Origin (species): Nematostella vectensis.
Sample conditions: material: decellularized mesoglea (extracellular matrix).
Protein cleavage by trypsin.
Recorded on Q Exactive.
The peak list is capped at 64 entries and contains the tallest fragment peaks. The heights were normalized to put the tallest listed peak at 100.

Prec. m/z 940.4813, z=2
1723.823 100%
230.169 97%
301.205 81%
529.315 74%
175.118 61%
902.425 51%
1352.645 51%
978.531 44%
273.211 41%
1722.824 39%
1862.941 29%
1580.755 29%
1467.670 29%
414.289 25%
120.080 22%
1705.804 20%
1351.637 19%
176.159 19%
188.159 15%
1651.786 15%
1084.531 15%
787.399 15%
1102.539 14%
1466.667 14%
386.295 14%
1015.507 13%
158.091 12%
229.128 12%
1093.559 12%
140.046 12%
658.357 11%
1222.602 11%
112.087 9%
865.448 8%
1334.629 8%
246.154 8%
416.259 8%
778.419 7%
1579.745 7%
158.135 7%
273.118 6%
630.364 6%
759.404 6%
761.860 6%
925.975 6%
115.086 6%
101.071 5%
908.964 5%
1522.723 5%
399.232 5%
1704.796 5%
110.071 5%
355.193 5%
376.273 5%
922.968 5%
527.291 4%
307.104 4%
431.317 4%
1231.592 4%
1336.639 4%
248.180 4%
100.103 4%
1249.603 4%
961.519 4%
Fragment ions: {"immonium Q": 101.071, "immonium R-NH3": 112.087, "immonium F": 120.080, "y1-NH3": 158.091, "y1": 175.118, "y2-NH3": 229.128, "intact tag": 230.169, "y2": 246.154, "SQG internal": 273.118, "a1": 273.211, "b1": 301.205, "a2": 386.295, "y4-NH3": 399.232, "b2": 414.289, "y4": 416.259, "y5-NH3": 527.291, "b3": 529.315, "a4": 630.364, "b4": 658.357, "a5": 759.404, "y7": 778.419, "b5": 787.399, "y8": 865.448, "b6": 902.425, "y9": 978.531, "b7": 1015.507, "b8-H2O": 1084.531, "y10": 1093.559, "b8": 1102.539, "y11": 1222.602, "b9-H2O": 1231.592, "b9": 1249.603, "b10": 1336.639, "y12": 1351.637, "y13": 1466.667, "y14": 1579.745}
Peptide: (tmt)-AIDEEDLSFSQGLAR 0.99
Modifications: a TMT 6/10/11-plex tag on the N-terminus
Intensity explained: 63%
Bonds covered: 13 of 14
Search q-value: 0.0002
Taxon: Nematostella vectensis
Order taken from the database: G12-L13